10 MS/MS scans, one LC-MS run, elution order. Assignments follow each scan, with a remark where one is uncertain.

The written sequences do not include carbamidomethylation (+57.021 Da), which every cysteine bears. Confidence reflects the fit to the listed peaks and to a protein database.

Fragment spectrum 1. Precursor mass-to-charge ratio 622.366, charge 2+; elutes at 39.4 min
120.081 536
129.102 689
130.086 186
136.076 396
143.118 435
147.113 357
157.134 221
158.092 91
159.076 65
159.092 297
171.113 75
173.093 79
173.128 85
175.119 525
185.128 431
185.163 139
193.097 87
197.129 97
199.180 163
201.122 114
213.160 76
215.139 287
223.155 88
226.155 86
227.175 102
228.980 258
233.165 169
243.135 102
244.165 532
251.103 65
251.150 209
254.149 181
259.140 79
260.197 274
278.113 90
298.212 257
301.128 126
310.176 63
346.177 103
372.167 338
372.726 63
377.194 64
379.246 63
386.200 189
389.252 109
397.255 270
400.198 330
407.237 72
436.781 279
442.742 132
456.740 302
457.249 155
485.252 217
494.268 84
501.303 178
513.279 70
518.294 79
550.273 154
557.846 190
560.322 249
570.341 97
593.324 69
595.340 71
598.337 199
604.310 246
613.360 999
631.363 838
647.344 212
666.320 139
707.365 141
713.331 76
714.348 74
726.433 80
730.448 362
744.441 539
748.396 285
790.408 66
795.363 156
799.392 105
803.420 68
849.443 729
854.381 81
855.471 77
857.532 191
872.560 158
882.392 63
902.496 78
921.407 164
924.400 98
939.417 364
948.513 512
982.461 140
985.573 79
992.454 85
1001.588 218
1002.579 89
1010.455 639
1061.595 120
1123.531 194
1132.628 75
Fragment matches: none
Top hit: unassigned
Observed mass: 1242.717 Da

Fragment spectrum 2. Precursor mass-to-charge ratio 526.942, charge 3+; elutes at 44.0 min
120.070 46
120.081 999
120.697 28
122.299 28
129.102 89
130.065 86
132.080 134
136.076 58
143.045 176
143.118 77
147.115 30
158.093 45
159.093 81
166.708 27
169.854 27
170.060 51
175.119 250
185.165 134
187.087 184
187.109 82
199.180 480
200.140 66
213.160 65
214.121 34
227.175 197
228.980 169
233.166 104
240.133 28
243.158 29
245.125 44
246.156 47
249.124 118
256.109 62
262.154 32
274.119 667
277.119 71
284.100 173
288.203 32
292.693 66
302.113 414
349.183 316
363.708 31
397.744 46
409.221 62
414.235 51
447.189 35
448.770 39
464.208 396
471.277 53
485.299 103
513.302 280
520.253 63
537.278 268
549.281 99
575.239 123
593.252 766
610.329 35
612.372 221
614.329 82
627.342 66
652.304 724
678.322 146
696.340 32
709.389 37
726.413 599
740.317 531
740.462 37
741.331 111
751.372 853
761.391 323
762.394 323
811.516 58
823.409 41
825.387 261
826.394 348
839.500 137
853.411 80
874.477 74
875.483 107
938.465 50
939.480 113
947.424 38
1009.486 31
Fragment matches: none
Top hit: unidentified
Observed mass: 1577.804 Da

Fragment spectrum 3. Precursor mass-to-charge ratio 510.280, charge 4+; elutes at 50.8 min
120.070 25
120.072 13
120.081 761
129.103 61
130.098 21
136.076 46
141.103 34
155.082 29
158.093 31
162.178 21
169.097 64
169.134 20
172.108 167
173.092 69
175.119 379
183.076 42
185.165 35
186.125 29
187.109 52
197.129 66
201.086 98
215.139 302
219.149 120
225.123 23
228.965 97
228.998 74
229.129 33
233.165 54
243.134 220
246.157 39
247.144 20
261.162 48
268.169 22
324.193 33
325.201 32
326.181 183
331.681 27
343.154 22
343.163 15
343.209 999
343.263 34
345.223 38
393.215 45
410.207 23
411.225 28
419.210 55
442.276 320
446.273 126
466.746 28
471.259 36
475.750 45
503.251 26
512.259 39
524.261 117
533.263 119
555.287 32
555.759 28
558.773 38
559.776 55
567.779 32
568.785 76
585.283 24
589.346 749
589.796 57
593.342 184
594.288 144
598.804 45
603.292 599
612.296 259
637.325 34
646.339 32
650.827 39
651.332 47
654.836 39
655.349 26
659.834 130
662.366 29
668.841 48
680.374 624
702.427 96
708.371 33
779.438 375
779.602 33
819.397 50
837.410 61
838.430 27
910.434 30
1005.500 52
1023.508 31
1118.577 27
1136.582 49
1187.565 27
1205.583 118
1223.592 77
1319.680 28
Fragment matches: 175.119 (y1), 246.157 (y2), 343.209 (y3), 172.108 (y3²⁺), 442.276 (y4), 589.346 (y5), 702.427 (y6), 201.086 (b2), 708.371 (b6), 837.410 (b7), 419.210 (b7²⁺), 475.750 (b8²⁺), 533.263 (b9²⁺), 568.785 (b10²⁺), 1223.592 (b11), 612.296 (b11²⁺), 668.841 (b12²⁺), 158.093 (y1-NH3), 229.129 (y2-NH3), 326.181 (y3-NH3), 183.076 (b2-H2O), 819.397 (b7-H2O), 410.207 (b7-H2O²⁺), 466.746 (b8-H2O²⁺), 524.261 (b9-H2O²⁺), 559.776 (b10-H2O²⁺), 1205.583 (b11-H2O), 603.292 (b11-H2O²⁺), 659.834 (b12-H2O²⁺), 173.092 (a2), 680.374 (a6), 141.103 (internal PA-CO), 169.097 (internal PA), 169.134 (internal VP-CO), 197.129 (internal VP), 215.139 (internal EI-CO), 219.149 (internal FV-CO), 225.123 (internal EI-H2O), 233.165 (internal IF-CO), 243.134 (internal EI), 247.144 (internal FV), 261.162 (internal IF), 120.081 (immonium F)
Top hit: EAVK[Methyl]EHEIDASIIFVPAR
Match probability: 0.60
Alternatives: EAVKE[Methyl]HEIDASIIFVPAR [0.25]
Same sequence; the site is what is uncertain.
Observed mass: 2037.091 Da

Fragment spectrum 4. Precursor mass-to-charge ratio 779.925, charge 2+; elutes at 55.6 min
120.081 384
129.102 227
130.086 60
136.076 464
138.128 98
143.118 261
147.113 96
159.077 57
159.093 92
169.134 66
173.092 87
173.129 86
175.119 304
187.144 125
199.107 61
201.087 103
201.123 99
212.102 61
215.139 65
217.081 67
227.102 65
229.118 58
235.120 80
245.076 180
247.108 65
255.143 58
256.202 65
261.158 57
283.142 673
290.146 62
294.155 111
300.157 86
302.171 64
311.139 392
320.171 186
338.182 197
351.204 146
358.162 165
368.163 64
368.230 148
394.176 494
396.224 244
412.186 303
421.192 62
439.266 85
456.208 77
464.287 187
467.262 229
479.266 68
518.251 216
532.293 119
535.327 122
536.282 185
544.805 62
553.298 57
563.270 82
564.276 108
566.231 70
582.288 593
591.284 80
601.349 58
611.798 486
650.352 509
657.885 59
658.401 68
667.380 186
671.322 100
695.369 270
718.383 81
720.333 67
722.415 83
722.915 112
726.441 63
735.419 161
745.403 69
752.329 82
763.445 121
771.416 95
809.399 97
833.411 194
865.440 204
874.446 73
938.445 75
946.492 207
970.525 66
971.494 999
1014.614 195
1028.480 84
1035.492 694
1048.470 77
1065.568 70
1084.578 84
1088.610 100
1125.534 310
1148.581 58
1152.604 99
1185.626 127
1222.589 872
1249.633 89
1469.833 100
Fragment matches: 175.119 (y1), 591.284 (y5), 720.333 (y6), 833.411 (y7), 946.492 (y8), 1088.610 (y9), 544.805 (y9²⁺), 601.349 (y10²⁺), 657.885 (y11²⁺), 722.415 (y12²⁺), 245.076 (b2), 358.162 (b3), 726.441 (b6), 217.081 (a2), 771.416 (precursor-NH3²⁺), 722.915 (y12²⁺ 13C)
Top hit: DEILK[Methyl]ILESSQNR
Match probability: 0.40
Observed mass: 1557.835 Da

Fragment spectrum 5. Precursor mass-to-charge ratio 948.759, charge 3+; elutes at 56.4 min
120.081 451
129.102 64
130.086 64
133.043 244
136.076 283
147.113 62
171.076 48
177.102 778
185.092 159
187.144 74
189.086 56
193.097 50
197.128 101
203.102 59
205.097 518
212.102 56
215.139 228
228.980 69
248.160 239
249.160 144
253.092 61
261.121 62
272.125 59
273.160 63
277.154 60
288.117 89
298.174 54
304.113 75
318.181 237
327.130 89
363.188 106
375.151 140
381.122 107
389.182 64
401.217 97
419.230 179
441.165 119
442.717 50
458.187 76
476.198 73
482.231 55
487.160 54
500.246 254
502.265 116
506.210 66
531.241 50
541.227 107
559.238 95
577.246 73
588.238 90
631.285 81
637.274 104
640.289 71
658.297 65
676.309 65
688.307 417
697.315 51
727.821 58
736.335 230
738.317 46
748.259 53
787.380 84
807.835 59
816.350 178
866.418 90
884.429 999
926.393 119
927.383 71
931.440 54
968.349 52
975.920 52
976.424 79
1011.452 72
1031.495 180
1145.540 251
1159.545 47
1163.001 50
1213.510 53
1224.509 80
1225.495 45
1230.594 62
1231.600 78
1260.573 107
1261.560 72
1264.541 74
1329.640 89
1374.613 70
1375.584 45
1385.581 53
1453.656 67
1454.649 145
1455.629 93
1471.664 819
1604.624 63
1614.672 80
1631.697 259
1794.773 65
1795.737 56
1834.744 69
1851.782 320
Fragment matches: none
Top hit: unknown
Observed mass: 2843.255 Da

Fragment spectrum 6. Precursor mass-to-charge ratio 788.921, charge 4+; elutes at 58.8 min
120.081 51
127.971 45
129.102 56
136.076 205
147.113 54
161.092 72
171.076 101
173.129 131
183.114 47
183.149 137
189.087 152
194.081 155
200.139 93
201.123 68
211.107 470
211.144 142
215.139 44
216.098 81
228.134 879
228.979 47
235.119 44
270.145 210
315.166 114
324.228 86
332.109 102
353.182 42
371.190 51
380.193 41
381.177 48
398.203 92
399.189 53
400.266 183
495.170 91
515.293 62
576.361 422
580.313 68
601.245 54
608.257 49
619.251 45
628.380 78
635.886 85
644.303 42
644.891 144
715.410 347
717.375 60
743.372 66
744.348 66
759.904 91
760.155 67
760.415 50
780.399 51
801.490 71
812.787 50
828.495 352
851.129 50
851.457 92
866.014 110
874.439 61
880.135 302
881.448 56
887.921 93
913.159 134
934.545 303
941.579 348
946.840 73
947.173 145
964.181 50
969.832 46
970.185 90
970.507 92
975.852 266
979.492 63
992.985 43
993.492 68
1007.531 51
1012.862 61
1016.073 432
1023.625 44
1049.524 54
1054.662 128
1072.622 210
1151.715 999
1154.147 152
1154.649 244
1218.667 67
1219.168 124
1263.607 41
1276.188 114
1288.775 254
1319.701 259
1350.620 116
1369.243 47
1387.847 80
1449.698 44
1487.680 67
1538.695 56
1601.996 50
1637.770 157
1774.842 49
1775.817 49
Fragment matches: 147.113 (y1), 400.266 (y3), 628.380 (y5), 715.410 (y6), 828.495 (y7), 941.579 (y8), 1054.662 (y9), 1151.715 (y10), 576.361 (y10²⁺), 1288.775 (y11), 644.891 (y11²⁺), 1387.847 (y12), 1601.996 (y14), 801.490 (y14²⁺), 866.014 (y15²⁺), 934.545 (y16²⁺), 1016.073 (y17²⁺), 1072.622 (y18²⁺), 1154.147 (y19²⁺), 1218.667 (y20²⁺), 812.787 (y20³⁺), 1276.188 (y21²⁺), 851.129 (y21³⁺), 1369.243 (y23²⁺), 913.159 (y23³⁺), 946.840 (y24³⁺), 975.852 (y25³⁺), 228.134 (b2), 315.166 (b3), 515.293 (b5), 1319.701 (b23²⁺), 880.135 (b23³⁺), 970.507 (b25³⁺), 129.102 (y1-H2O), 635.886 (y11-H2O²⁺), 211.107 (b2-NH3), 398.203 (b4-H2O), 399.189 (b4-NH3), 992.985 (b17-NH3²⁺), 200.139 (a2), 161.092 (internal ST-CO), 171.076 (internal ST-H2O), 173.129 (internal TV-CO), 183.114 (internal TV-H2O), 183.149 (internal PL-CO), 189.087 (internal ST), 201.123 (internal TV), 211.144 (internal PL), 215.139 (internal TL), 216.098 (internal QS), 235.119 (internal HP), 324.228 (internal PLL), 136.076 (immonium Y), 851.457 (y21³⁺ 13C), 947.173 (y24³⁺ 13C), 993.492 (b17-NH3²⁺ 13C), 1154.649 (y19²⁺ 13C), 1219.168 (y20²⁺ 13C)
Top hit: VQSTVSDEYIYHETLVHPLLLSLDK[Formyl]PK
Match probability: 0.80
Observed mass: 3151.655 Da

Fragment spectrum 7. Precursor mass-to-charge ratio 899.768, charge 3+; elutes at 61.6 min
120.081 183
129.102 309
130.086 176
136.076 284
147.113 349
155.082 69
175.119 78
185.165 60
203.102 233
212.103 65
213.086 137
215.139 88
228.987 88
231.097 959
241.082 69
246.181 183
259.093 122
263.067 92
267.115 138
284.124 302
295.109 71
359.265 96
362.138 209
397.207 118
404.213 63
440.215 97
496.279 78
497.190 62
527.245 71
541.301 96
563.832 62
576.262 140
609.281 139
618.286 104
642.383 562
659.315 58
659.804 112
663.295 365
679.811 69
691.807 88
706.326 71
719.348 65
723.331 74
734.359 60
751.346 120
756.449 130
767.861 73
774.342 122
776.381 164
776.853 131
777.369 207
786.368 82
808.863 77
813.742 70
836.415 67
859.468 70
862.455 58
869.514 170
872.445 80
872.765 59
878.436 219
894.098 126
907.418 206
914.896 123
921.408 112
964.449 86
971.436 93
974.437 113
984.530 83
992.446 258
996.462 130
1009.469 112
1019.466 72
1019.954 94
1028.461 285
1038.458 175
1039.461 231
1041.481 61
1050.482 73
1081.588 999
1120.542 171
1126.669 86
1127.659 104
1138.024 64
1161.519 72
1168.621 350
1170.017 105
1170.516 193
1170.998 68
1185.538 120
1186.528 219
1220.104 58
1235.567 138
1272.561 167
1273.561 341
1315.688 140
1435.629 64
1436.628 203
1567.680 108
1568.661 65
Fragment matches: none
Top hit: unassigned
Observed mass: 2696.282 Da

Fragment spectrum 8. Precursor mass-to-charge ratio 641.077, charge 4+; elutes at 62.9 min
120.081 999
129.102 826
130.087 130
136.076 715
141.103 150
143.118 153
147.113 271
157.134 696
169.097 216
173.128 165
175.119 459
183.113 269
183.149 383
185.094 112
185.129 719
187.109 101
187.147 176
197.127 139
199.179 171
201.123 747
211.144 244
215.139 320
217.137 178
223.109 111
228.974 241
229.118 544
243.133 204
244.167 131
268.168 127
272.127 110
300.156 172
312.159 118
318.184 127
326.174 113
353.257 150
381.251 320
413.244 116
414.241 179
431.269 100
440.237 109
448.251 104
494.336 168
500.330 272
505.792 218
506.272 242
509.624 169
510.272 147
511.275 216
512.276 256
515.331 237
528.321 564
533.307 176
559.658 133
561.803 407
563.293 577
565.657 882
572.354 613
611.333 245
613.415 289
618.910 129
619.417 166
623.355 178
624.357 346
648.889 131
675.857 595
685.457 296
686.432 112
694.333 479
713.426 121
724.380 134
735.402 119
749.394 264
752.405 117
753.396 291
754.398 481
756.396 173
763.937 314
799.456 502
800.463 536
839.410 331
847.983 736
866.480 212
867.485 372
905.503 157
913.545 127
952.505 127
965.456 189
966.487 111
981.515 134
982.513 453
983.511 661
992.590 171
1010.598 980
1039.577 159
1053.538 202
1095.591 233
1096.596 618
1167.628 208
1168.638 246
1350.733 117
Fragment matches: 175.119 (y1), 506.272 (y4), 563.293 (y5), 694.333 (y6), 965.456 (y9), 561.803 (b9²⁺), 611.333 (b10²⁺), 675.857 (b11²⁺), 749.394 (b12²⁺), 199.179 (a2), 120.081 (immonium F), 136.076 (immonium Y)
Top hit: LLQK[Methyl]HLDMEVEFVGDVMGPYAR
Match probability: 0.20
Alternatives: LLQKHLD[Methyl]MEVEFVGDVMGPYAR [0.10]; LLQKHLDME[Methyl]VEFVGDVMGPYAR [0.05]
Same sequence; the site is what is uncertain.
Observed mass: 2560.279 Da

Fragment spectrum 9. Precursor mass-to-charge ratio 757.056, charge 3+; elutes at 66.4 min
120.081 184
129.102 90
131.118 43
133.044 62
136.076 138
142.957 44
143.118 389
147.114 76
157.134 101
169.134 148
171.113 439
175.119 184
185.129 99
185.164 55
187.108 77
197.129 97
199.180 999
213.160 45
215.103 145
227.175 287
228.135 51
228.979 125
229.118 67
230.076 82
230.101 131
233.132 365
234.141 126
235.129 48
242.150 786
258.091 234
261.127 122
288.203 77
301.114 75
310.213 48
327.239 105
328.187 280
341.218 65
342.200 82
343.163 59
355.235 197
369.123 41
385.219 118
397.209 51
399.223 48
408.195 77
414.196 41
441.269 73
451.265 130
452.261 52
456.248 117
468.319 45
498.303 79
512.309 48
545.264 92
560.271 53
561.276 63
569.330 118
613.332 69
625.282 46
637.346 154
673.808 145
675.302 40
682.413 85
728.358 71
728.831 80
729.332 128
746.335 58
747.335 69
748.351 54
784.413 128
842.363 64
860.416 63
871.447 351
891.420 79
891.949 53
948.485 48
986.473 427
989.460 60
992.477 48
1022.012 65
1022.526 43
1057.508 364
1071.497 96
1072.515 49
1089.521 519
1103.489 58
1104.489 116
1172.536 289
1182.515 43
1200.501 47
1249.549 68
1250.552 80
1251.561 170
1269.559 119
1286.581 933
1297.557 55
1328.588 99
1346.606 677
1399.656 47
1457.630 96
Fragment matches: 147.114 (y1), 385.219 (y3), 498.303 (y4), 613.332 (y5), 728.358 (y6), 891.420 (y7), 992.477 (y8), 1089.521 (y9), 545.264 (y9²⁺), 1249.549 (y10), 625.282 (y10²⁺), 1346.606 (y11), 673.808 (y11²⁺), 171.113 (b2), 242.150 (b3), 355.235 (b4), 468.319 (b5), 682.413 (b7), 129.102 (y1-H2O), 1328.588 (y11-H2O), 1457.630 (y12-NH3), 728.831 (y12-H2O²⁺), 143.118 (a2), 327.239 (a4), 328.187 (internal IDV), 341.218 (internal VLQ), 342.200 (internal LID), 441.269 (internal LIDV), 456.248 (internal DVLQ), 133.044 (immonium C(cam)), 136.076 (immonium Y), 729.332 (y12-H2O²⁺ 13C), 1250.552 (y10 13C)
Top hit: GLALIDVLQPCPTYN[Deamidated]DIHTK
Match probability: 0.99
Observed mass: 2268.146 Da

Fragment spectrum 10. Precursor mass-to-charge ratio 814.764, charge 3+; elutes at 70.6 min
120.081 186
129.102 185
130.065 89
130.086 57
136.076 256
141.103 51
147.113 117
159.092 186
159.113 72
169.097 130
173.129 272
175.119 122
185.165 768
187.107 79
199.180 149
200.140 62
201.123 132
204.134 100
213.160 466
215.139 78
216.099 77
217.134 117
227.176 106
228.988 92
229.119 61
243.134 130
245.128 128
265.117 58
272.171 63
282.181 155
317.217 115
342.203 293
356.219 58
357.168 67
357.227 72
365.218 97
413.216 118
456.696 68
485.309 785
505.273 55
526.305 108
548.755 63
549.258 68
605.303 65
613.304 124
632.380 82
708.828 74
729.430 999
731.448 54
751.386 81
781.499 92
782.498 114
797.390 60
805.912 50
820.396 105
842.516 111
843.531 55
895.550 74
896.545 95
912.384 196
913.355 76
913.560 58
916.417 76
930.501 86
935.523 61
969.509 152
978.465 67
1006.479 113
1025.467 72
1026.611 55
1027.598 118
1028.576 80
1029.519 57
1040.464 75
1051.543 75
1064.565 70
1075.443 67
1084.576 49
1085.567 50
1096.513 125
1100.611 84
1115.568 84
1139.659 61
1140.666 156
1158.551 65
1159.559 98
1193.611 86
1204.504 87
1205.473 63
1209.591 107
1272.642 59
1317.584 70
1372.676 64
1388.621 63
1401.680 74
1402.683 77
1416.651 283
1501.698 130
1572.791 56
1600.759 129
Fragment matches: none
Top hit: no peptide assigned
Observed mass: 2441.270 Da

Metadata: The sample: organism: Metallosphaera javensis and Candidatus Micrarchaeota ARM-1; material: whole cells; treatment: co-culture with symbiont ARM-1. The digestion used trypsin. Instrument = Orbitrap Exploris 480; fragmentation = HCD.